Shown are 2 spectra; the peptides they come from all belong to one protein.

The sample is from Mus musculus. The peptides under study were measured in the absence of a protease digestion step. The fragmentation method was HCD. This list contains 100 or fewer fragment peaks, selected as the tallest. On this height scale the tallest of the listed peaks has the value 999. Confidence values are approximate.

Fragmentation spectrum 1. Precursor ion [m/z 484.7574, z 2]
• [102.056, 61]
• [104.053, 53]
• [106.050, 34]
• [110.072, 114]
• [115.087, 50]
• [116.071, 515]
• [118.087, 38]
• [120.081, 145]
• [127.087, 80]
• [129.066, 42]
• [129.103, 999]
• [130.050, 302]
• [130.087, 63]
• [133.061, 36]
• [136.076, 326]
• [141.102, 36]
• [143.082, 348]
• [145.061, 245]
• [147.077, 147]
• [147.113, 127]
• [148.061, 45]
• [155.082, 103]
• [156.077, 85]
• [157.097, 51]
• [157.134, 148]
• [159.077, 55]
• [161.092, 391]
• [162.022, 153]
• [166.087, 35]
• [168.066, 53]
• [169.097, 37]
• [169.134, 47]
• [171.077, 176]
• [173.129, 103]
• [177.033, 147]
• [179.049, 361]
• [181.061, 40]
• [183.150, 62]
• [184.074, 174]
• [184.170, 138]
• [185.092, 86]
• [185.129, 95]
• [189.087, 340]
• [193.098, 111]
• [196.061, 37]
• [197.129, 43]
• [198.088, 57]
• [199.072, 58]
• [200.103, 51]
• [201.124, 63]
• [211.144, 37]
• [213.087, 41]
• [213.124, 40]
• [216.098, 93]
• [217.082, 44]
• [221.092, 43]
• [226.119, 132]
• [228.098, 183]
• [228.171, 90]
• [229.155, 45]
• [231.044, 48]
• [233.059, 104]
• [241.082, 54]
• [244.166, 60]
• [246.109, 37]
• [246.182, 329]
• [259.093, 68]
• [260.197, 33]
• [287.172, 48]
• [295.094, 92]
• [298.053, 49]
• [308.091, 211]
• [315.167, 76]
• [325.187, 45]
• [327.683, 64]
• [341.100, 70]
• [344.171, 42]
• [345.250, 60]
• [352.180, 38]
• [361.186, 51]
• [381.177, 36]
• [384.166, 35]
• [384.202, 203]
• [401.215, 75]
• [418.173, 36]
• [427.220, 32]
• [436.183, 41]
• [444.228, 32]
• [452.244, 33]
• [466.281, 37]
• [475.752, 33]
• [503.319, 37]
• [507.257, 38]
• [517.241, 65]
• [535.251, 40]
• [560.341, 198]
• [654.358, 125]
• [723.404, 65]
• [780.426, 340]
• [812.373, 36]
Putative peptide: STGYGSAVKV
Reliability: very high
Fragment matches:
y1	118.09
imm Y	136.08
a2	161.09
b2-H2O	171.08
b2	189.09
int GSA-H2O	198.09
int GSA	216.10
b3-H2O	228.10
y2-H2O	228.17
y2-NH3	229.16
b3	246.11
y2	246.18
int GSAV	315.17
y3	345.25
parent-H2O²⁺	475.75
y5	503.32
y6	560.34
y7	723.40
y8	780.43

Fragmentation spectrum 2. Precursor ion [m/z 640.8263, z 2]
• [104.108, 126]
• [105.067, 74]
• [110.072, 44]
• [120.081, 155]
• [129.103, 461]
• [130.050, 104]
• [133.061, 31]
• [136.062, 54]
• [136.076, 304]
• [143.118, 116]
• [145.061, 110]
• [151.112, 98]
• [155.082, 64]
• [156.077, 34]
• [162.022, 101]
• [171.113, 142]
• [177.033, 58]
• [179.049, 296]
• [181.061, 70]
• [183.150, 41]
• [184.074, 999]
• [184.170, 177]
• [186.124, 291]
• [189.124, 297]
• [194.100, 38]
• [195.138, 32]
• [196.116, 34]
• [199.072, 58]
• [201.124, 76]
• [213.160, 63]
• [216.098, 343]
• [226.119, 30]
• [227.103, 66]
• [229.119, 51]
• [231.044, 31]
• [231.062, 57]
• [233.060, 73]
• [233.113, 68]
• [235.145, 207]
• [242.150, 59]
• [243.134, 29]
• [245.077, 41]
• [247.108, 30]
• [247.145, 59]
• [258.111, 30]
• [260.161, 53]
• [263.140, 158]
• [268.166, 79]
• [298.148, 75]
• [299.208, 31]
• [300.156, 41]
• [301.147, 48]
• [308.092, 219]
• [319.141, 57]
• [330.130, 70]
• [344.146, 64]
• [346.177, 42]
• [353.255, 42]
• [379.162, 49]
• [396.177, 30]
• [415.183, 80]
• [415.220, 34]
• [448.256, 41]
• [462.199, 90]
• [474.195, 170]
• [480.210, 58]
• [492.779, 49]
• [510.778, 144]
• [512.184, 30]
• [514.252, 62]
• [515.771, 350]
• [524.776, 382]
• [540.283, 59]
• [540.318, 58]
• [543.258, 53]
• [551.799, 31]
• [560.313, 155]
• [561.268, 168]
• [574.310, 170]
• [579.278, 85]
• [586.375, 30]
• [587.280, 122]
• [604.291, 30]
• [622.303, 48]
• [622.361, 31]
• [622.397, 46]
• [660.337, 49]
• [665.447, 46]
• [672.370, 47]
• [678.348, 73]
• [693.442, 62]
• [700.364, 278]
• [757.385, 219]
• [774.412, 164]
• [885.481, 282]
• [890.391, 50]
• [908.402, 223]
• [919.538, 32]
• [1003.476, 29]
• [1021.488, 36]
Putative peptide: SQYTVVDDIAVA
Reliability: high
Fragment matches:
imm Y	136.08
y2-H2O	171.11
y2	189.12
b2-NH3	199.07
b2	216.10
y3-H2O	242.15
y3	260.16
b3	379.16
b4-H2O	462.20
b4	480.21
b5-H2O	561.27
b5	579.28
b6-H2O	660.34
b6	678.35
b8-H2O	890.39
b8	908.40
b9-H2O	1003.48
b9	1021.49
Probably co-isolated: RDSDILGKYVD, charge 2, m/z 640.83; its peaks: y2 233.11, y3 396.18, b4 474.20, b5 587.28, b6 700.36, b7 757.39, b8 885.48

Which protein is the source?
Alcohol dehydrogenase 1 (Adh1, P00329).

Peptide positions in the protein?
SQYTVVDDIAVA (148-159), STGYGSAVKV (178-187).

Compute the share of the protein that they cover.
The covered part amounts to 22 of 375 residues (6%).